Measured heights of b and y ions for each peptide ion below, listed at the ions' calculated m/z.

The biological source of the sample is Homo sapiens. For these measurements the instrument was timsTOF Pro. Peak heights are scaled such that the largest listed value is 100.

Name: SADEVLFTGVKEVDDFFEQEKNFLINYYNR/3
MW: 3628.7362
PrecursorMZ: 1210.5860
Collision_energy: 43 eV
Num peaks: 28
403.146 100 b(4)
502.214 79 b(5)
615.289 63 y(4)
615.298 91 b(6)
672.857 79 y(10)++
729.331 83 y(5)
762.367 40 b(7)
801.407 74 y(12)++
842.416 70 y(6)
863.415 59 b(8)
865.928 90 y(13)++
920.436 36 b(9)
939.463 77 y(14)++
955.500 56 y(7)
1012.997 55 y(15)++
1019.504 30 b(10)
1070.510 53 y(16)++
1177.558 85 y(18)++
1207.573 77 b(21)++
1216.611 9 y(9)
1264.595 37 b(22)++
1276.642 8 b(12)
1344.706 47 y(10)
1355.661 63 y(21)++
1384.172 59 y(22)++
1434.696 52 y(23)++
1451.213 8 b(25)++
1490.737 49 b(14)

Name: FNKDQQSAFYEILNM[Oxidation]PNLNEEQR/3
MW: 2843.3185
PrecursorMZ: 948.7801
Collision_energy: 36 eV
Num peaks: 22
500.246 53 y(8)++
573.764 93 y(9)++
615.283 100 b(10)++
630.786 40 y(10)++
675.306 69 y(5)
679.804 76 b(11)++
687.328 63 y(11)++
761.358 54 b(6)
792.888 72 b(13)++
808.391 45 y(13)++
848.390 44 b(7)
849.910 56 b(14)++
902.433 6 y(7)
923.427 69 b(15)++
999.485 58 y(8)
1028.975 46 b(17)++
1066.495 32 b(9)
1229.559 42 b(10)
1260.564 29 y(10)
1358.601 38 b(11)
1471.685 32 b(12)
1615.774 6 y(13)

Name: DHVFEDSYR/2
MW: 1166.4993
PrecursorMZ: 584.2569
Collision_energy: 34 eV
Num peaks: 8
253.093 100 b(2)
425.214 66 y(3)
540.241 65 y(4)
669.284 79 y(5)
743.299 51 b(6)
816.352 87 y(6)
830.332 37 b(7)
915.421 54 y(7)

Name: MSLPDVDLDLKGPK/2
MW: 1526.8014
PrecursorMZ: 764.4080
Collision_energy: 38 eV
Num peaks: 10
219.080 88 b(2)
301.187 97 y(3)
542.366 78 y(5)
643.312 100 b(6)
657.393 78 y(6)
770.477 55 y(7)
885.504 89 y(8)
984.572 51 y(9)
1099.599 74 y(10)
1196.652 98 y(11)

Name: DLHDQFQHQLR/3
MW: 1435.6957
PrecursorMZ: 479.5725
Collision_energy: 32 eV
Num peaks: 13
288.203 100 y(2)
366.177 56 b(3)
416.262 21 y(3)
481.204 27 b(4)
511.228 24 b(8)++
553.320 45 y(4)
604.800 78 y(9)++
609.263 63 b(5)
681.379 57 y(5)
756.331 19 b(6)
828.448 33 y(6)
956.506 25 y(7)
1071.533 45 y(8)

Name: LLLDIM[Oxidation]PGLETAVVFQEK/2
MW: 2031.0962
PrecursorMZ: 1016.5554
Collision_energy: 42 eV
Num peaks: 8
455.286 100 b(4)
551.282 75 y(4)
568.370 69 b(5)
715.406 65 b(6)
749.419 81 y(6)
812.459 68 b(7)
921.504 69 y(8)
1464.740 74 y(13)